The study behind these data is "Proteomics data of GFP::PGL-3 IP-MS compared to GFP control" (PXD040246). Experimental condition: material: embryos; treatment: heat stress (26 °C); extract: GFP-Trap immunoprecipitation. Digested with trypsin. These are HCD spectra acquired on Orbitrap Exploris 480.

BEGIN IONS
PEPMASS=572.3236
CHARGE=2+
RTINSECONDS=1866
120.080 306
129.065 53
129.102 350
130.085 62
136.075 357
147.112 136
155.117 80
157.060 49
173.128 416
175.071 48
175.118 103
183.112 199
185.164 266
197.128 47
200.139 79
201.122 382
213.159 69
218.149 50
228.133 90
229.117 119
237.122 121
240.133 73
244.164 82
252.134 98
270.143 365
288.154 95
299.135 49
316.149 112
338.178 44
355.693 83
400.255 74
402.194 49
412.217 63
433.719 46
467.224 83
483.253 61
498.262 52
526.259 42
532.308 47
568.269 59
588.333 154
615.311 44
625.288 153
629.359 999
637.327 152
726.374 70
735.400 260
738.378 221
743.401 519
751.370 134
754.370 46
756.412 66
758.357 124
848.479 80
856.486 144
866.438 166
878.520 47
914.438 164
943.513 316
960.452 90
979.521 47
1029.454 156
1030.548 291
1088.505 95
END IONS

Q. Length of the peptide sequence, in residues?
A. 11 residues long.

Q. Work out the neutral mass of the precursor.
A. From (m/z − 1.00728) × 2 we get 1142.633 Da.

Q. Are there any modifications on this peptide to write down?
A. No modification to report.

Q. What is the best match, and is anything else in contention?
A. LSSLNPSNLAK
Confidence: almost certain, 99%
Close rivals: none

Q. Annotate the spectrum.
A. {"y6": 629.36, "y7": 743.40, "a2": 173.13, "b2": 201.12, "b3-H2O": 270.14, "y1-H2O": 129.10, "y9": 943.51, "y10": 1030.55, "b2-H2O": 183.11, "y8": 856.49, "y1": 147.11, "b3": 288.15, "internal-LN": 228.13, "y2-H2O": 200.14, "y7-NH3": 726.37, "internal-SLNP": 412.22, "y1-NH3": 130.09, "internal-PSNLA": 483.25, "y2": 218.15, "internal-SS-H2O": 157.06, "internal-NPS": 299.14, "internal-SSLN": 402.19, "internal-SS": 175.07, "y5": 532.31, "b10-H2O": 979.52}